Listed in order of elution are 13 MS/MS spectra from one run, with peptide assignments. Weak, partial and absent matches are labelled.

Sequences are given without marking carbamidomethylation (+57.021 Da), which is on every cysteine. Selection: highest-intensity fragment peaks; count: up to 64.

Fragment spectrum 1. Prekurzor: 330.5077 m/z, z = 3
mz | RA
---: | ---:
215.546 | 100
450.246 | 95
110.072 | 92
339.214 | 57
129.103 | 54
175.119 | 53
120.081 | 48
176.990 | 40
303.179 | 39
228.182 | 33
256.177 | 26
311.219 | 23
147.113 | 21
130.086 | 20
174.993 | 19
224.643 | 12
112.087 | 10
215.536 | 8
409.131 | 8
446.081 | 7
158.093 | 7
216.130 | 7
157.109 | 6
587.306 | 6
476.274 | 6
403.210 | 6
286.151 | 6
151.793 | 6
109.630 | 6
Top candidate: RVM[Oxidation]HFQR, 99%
Modifications: oxidation on M3 | Organism: Homo sapiens
Fragment annotation: 110.07 = Imm-H | 112.09 = Imm-R-NH3 | 120.08 = Imm-F | 157.11 = y1-H2O | 158.09 = y1-NH3 | 175.12 = y1 | 228.18 = a2 | 256.18 = b2 | 286.15 = y2-NH3 | 303.18 = y2 | 339.21 = b3-CH4SO | 403.21 = b3 | 450.25 = y3 | 476.27 = b4-CH4SO | 587.31 = y4

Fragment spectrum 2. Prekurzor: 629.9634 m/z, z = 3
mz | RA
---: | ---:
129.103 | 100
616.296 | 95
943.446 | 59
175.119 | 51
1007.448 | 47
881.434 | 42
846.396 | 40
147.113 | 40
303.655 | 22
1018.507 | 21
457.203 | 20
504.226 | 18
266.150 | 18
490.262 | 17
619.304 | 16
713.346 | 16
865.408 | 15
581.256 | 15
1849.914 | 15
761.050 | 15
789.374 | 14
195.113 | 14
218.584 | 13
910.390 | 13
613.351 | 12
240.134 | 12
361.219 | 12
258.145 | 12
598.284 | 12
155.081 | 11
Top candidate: KETEQPPAPGSM[Oxidation]EESVR, 99%
Modifications: oxidation on M12 | Organism: Homo sapiens
Fragment annotation: 155.08 = PG internal | 175.12 = y1 | 195.11 = PP internal | 240.13 = b2-H2O | 258.15 = b2 | 266.15 = PPA internal | 361.22 = y3 | 490.26 = y4 | 504.23 = y9²⁺ | 598.28 = b5-H2O | 616.30 = b5 | 619.30 = y5 | 713.35 = b6 | 789.37 = y7-CH4SO | 846.40 = y8-CH4SO | 881.43 = b8 | 910.39 = y8 | 943.45 = y9-CH4SO | 1007.45 = y9

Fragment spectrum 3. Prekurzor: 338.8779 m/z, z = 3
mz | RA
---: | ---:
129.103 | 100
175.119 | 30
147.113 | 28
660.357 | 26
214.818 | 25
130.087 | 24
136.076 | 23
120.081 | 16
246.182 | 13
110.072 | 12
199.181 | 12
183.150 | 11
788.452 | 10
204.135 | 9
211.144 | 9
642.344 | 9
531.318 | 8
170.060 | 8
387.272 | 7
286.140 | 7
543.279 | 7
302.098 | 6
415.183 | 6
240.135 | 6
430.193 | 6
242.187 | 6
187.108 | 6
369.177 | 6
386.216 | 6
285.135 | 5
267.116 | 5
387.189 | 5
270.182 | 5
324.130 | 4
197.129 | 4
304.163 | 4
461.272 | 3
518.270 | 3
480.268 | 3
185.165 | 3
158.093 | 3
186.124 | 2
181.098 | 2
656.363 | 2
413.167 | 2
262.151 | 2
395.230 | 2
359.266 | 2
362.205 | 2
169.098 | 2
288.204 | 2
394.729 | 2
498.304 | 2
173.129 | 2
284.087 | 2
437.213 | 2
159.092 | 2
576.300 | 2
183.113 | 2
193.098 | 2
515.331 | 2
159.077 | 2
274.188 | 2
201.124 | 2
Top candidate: LIKEGDIVK, 99%
Modifications: none
Fragment annotation: 129.10 = y1-H2O | 130.09 = y1-NH3 | 147.11 = y1 | 199.18 = a2 | 246.18 = y2 | 284.09 = EGD-H2O internal | 286.14 = GDI internal | 302.10 = EGD internal | 359.27 = y3 | 386.22 = y7-NH3²⁺ | 394.73 = y7²⁺ | 415.18 = EGDI internal | 430.19 = KEGD internal | 531.32 = y5 | 642.34 = y6-H2O | 656.36 = b6 | 660.36 = y6 | 788.45 = y7

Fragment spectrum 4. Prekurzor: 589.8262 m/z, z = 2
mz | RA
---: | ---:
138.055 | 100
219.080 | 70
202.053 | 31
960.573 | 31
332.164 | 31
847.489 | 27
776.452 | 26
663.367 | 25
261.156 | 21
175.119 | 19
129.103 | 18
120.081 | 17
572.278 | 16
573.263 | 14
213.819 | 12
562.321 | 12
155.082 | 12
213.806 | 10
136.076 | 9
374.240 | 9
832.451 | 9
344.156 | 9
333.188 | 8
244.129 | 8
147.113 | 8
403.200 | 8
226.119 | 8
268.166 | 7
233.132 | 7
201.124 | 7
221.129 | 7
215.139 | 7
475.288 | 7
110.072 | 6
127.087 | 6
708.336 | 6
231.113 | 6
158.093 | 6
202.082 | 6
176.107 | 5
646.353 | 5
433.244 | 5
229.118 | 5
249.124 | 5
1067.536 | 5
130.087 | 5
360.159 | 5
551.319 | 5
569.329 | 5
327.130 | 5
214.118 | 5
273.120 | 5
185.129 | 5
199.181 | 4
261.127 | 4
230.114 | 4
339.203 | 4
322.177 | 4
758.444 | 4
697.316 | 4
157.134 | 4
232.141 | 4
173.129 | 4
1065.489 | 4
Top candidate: AM[Oxidation]LALTSTLNK, 99%
Modifications: oxidation on M2 | Organism: Homo sapiens
Fragment annotation: 129.10 = y1-H2O | 130.09 = y1-NH3 | 147.11 = y1 | 155.08 = b2-CH4SO | 219.08 = b2 | 244.13 = y2-NH3 | 261.16 = y2 | 268.17 = b3-CH4SO | 332.16 = b3 | 339.20 = b4-CH4SO | 374.24 = y3 | 403.20 = b4 | 475.29 = y4 | 562.32 = y5 | 663.37 = y6 | 758.44 = y7-H2O | 776.45 = y7 | 847.49 = y8 | 960.57 = y9

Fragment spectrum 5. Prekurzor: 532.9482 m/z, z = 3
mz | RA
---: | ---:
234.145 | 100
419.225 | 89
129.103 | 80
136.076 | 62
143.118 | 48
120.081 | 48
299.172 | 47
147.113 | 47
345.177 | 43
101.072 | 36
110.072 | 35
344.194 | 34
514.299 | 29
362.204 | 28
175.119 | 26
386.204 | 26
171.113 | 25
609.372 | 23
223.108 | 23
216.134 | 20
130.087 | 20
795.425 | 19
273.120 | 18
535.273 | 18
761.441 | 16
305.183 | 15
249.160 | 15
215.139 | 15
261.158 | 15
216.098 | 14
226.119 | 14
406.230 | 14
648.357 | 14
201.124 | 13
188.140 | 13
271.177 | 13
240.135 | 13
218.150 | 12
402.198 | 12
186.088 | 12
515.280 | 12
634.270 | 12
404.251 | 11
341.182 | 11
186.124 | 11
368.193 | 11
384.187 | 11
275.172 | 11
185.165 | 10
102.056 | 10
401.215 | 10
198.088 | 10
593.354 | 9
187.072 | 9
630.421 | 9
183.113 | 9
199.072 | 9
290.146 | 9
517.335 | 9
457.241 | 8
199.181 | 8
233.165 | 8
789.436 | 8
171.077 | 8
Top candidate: AKELNVM[Oxidation]FIETSAK, 99%
Modifications: oxidation on M7
Fragment annotation: 102.06 = Imm-E | 120.08 = Imm-F | 129.10 = y1-H2O | 130.09 = y1-NH3 | 147.11 = y1 | 183.11 = b2-NH3 | 201.12 = y2-NH3 | 218.15 = y2 | 305.18 = y3 | 406.23 = y4 | 535.27 = y5 | 648.36 = y6 | 795.43 = y7

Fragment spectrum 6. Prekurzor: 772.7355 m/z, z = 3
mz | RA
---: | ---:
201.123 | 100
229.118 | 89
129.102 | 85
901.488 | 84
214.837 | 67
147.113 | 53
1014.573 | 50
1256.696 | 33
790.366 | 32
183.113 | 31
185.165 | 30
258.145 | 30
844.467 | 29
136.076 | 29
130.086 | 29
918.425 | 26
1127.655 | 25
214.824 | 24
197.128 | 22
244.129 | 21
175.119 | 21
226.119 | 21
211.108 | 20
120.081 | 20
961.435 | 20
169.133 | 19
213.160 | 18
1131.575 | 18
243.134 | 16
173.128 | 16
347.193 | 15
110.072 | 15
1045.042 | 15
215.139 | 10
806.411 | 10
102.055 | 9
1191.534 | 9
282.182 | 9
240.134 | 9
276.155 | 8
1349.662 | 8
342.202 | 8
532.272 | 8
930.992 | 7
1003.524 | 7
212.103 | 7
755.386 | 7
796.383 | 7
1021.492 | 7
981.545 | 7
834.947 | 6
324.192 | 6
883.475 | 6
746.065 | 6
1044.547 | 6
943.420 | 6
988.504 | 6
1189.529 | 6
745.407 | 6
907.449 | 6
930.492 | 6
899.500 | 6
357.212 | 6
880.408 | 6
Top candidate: EVLDKNDM[Oxidation]VELLGPRPFAEK, 99%
Modifications: oxidation on M8 | Organism: Homo sapiens
Fragment annotation: 102.06 = a1 | 120.08 = Imm-F | 129.10 = y1-H2O | 130.09 = y1-NH3 | 147.11 = y1 | 185.17 = VL-CO internal | 201.12 = a2 | 211.11 = b2-H2O | 213.16 = VL internal | 215.14 = EL-CO internal | 229.12 = b2 | 243.13 = EL internal | 244.13 = DK internal | 258.15 = y2-H2O | 276.16 = y2 | 324.19 = b3-H2O | 342.20 = b3 | 347.19 = y3 | 357.21 = LDK internal | 796.38 = b7-H2O | 844.47 = y7 | 883.48 = y8-H2O | 901.49 = y8 | 930.49 = y16²⁺ | 930.99 = y16²⁺ isotope | 943.42 = b8-H2O | 961.44 = b8 | 1014.57 = y9 | 1044.55 = y18²⁺ | 1045.04 = y18²⁺ isotope | 1127.66 = y10 | 1189.53 = b10 | 1256.70 = y11

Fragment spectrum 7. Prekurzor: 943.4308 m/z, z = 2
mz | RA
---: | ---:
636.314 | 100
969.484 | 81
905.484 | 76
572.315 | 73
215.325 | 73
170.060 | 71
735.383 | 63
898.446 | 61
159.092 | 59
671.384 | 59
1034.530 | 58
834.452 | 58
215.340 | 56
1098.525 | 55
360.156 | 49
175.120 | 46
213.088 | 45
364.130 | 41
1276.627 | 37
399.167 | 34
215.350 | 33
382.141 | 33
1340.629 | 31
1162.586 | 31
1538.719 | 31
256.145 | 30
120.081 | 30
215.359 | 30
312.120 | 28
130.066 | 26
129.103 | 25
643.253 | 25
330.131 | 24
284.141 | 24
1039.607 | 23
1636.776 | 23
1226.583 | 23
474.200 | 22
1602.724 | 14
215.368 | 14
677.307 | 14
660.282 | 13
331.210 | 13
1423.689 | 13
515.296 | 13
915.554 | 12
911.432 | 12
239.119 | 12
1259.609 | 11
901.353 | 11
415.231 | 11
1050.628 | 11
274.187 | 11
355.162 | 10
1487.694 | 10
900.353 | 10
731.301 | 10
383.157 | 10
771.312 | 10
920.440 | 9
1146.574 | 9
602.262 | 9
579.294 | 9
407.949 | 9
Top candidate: WPDFNQEAYVGGTM[Oxidation]VR, 99%
Modifications: oxidation on M14 | Organism: Homo sapiens
Fragment annotation: 120.08 = Imm-F | 159.09 = Imm-W | 175.12 = y1 | 256.15 = a2 | 274.19 = y2 | 284.14 = b2 | 360.16 = PDF internal | 399.17 = b3 | 474.20 = PDFN internal | 515.30 = y5-CH4SO | 572.32 = y6-CH4SO | 579.29 = y5 | 602.26 = PDFNQ internal | 636.31 = y6 | 643.25 = b5-NH3 | 660.28 = b5 | 671.38 = y7-CH4SO | 731.30 = PDFNQE internal | 735.38 = y7 | 771.31 = b6-NH3 | 834.45 = y8-CH4SO | 898.45 = y8 | 900.35 = b7-NH3 | 901.35 = b7-NH3 isotope | 905.48 = y9-CH4SO | 911.43 = parent-CH4SO²⁺ | 969.48 = y9 | 1034.53 = y10-CH4SO | 1098.53 = y10 | 1162.59 = y11-CH4SO | 1226.58 = y11 | 1276.63 = y12-CH4SO | 1340.63 = y12 | 1487.69 = y13 | 1538.72 = y14-CH4SO | 1602.72 = y14

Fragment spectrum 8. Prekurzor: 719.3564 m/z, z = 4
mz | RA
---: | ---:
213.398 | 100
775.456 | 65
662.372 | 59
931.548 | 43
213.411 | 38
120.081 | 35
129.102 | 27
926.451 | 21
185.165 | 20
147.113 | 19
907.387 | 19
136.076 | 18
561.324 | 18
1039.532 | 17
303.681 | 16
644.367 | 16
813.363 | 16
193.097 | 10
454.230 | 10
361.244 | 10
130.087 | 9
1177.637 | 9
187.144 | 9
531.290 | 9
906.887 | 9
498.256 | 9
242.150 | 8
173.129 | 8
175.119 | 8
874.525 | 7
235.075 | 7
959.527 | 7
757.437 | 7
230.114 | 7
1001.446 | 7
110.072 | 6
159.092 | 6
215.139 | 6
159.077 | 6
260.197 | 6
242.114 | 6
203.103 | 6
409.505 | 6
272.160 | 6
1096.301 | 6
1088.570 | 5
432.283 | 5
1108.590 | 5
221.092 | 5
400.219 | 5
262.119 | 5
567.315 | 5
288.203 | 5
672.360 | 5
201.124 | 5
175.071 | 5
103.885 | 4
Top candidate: M[Oxidation]STGPDIHHFIM[Oxidation]GSEGTLGVITEATIK, 90%
Modifications: oxidation on M1 and oxidation on M12 | Organism: Homo sapiens
Fragment annotation: 110.07 = Imm-H | 120.08 = Imm-F | 129.10 = y1-H2O | 130.09 = y1-NH3 | 147.11 = y1 | 235.08 = b2 | 260.20 = y2 | 272.16 = y5-H2O²⁺ | 361.24 = y3 | 432.28 = y4 | 561.32 = y5 | 644.37 = y6-H2O | 662.37 = y6 | 775.46 = y7 | 874.53 = y8 | 906.89 = b17-H2O²⁺ | 907.39 = b17-H2O²⁺ isotope | 931.55 = y9

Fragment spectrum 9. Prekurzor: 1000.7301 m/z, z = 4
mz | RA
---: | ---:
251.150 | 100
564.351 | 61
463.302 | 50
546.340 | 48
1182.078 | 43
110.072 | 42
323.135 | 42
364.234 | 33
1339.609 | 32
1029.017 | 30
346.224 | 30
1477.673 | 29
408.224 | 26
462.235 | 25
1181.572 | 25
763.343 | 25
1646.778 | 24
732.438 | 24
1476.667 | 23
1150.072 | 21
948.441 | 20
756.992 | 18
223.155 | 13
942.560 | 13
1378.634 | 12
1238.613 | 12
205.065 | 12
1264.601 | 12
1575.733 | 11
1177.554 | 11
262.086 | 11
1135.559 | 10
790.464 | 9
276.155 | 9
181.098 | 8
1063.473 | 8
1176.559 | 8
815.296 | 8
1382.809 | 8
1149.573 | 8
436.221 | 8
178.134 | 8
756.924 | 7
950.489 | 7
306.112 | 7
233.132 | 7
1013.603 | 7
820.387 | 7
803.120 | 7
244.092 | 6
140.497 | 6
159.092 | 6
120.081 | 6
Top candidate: HLIVTPSGCGEQNMIGM[Oxidation]TPTVIAVHYLDETEQWEK, 85%
Modifications: oxidation on M17 | Organism: Homo sapiens
Fragment annotation: 110.07 = Imm-H | 159.09 = Imm-W | 205.07 = GM[Oxidation] internal | 223.16 = a2 | 251.15 = b2 | 276.16 = y2 | 306.11 = GM[Oxidation]T internal | 346.22 = b3-H2O | 364.23 = b3 | 462.24 = y3 | 463.30 = b4 | 546.34 = b5-H2O | 564.35 = b5 | 820.39 = y6 | 1150.07 = y20-CH4SO²⁺ | 1177.55 = y9 | 1182.08 = y20²⁺ | 1238.61 = y21²⁺ | 1477.67 = y11

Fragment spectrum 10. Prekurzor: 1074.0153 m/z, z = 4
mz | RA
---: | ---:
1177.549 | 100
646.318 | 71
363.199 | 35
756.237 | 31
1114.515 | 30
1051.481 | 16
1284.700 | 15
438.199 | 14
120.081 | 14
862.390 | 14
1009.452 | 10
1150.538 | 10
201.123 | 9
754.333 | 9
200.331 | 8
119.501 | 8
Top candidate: ISGLGGM[Oxidation]KPNTLVLGFYDDAPPQDHFLTDPAFSEPADSTR, 60%
Fragment annotation: 120.08 = Imm-F | 201.12 = b2 | 363.20 = y3 | 438.20 = PPQD internal | 646.32 = y6 | 862.39 = y8 | 1009.45 = y9 | 1114.52 = y20²⁺ | 1177.55 = y11 | 1284.70 = b13

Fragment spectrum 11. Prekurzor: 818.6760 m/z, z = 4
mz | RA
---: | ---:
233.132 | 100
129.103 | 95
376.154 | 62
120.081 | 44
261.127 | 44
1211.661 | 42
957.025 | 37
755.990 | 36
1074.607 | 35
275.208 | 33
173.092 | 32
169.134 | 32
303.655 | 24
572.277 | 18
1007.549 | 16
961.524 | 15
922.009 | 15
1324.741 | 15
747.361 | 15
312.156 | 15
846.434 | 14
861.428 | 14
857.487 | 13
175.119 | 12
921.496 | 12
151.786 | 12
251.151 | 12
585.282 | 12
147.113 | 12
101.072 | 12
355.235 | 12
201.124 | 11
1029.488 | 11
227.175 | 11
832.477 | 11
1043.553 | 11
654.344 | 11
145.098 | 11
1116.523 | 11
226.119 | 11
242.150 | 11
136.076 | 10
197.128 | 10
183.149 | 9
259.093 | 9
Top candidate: M[Oxidation]IDPVKEEASAATAEFLQLHLESVEELKK, 99%
Modifications: oxidation on M1 | Organism: Homo sapiens
Fragment annotation: 101.07 = Imm-Q | 120.08 = Imm-F | 129.10 = y1-H2O | 145.10 = AT-CO internal | 147.11 = y1 | 173.09 = AT internal | 197.13 = b2-CH4SO | 233.13 = a2 | 242.15 = LQ internal | 251.15 = LH internal | 259.09 = EE internal | 261.13 = b2 | 275.21 = y2 | 312.16 = b3-CH4SO | 355.24 = LQL internal | 376.15 = b3 | 572.28 = b5 | 585.28 = b11-H2O²⁺ | 654.34 = PVKEEA internal | 832.48 = y7 | 921.50 = y15²⁺ | 957.03 = y16²⁺ | 961.52 = y8 | 1007.55 = y17²⁺ | 1029.49 = b9 | 1074.61 = y9 | 1116.52 = b10 | 1211.66 = y10 | 1324.74 = y11

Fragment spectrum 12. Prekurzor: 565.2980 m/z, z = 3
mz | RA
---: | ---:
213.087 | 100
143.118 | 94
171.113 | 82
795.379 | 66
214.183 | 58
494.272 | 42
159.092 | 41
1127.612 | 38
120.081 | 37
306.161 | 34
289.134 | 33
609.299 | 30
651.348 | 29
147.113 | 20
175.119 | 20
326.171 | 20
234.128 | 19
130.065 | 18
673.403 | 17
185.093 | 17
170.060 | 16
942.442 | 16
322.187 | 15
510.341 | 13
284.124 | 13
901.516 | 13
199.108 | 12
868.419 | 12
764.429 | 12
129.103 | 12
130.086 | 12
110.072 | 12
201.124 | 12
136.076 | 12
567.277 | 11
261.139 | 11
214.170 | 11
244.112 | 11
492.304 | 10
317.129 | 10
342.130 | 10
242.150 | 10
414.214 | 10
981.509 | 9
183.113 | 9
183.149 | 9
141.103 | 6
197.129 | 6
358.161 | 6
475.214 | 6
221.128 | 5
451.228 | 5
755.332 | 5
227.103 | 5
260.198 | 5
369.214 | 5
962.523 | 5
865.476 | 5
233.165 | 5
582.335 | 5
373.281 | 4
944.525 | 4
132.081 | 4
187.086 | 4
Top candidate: QVLEDFPTISLEFR, 90%
Modifications: none | Organism: Homo sapiens
Fragment annotation: 120.08 = Imm-F | 175.12 = y1 | 322.19 = y2 | 326.17 = y5²⁺ | 451.23 = y3 | 567.28 = b5-H2O | 651.35 = y5 | 764.43 = y6 | 865.48 = y7 | 944.53 = y8-H2O | 962.52 = y8
Likely co-fragmented peptide: GLAPDLPEDLYHLIK [z=3] - 147.11 = y1 | 171.11 = b2 | 242.15 = b3 | 260.20 = y2 | 373.28 = y3 | 510.34 = y4 | 673.40 = y5 | 901.52 = y7 | 1127.61 = y9

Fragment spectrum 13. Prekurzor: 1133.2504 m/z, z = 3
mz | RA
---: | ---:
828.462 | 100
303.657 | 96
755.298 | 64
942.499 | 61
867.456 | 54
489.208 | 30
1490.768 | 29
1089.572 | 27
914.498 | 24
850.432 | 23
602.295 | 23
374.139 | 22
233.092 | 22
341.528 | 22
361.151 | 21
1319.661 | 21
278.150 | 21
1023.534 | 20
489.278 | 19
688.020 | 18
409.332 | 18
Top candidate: GPNLVESAVPEM[Oxidation]IPPTLFGLTEFNPEIQVSR, 60%
Fragment annotation: 374.14 = PEM[Oxidation] internal | 489.28 = y4 | 828.46 = y7 | 850.43 = b9-NH3 | 867.46 = b9 | 942.50 = y8 | 1089.57 = y9 | 1319.66 = y11

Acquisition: Digested with trypsin. Fragmentation was carried out by HCD.